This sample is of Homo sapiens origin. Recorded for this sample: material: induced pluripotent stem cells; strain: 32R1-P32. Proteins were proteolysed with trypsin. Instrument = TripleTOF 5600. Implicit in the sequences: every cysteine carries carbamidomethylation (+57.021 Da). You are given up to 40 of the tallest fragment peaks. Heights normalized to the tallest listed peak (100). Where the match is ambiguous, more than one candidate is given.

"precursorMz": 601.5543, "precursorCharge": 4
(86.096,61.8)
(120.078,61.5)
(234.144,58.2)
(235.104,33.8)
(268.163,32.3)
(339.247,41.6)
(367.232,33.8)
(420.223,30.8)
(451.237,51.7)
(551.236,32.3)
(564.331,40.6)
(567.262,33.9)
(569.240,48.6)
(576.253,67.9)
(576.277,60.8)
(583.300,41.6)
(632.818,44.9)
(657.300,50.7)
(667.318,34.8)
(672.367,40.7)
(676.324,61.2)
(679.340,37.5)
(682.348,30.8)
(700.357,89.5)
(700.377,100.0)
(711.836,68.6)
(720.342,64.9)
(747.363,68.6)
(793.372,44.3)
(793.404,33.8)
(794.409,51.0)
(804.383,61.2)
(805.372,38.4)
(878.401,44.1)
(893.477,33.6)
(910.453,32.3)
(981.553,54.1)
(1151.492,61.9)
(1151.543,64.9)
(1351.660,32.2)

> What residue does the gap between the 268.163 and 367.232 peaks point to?
gap=99.069; residue=valine (V); residue mass=99.068

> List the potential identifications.
GPLVFGEPIAASLGTDGTHYWSK [very high, 99%]

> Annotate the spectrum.
700.357 b7
747.363 y14++
711.836 y13++
576.253 y10++
720.342 y5
1151.492 y10
86.096 imm L/I
676.324 y12++
804.383 y6-NH3
234.144 y2
981.553 b10
878.401 y7
672.367 a7
667.318 y12-H2O++
567.262 y10-H2O++
367.232 b4
268.163 b3
420.223 y3
682.348 b7-H2O

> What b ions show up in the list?
b3, b4, b7 and b10.

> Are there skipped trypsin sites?
There are none.

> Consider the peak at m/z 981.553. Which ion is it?
The annotation at m/z 981.553 is b10, which stands for the first 10 residues (GPLVFGEPIA), charge 1+.

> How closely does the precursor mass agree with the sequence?
m/z (calc) = 601.5549; error = -1.1 ppm.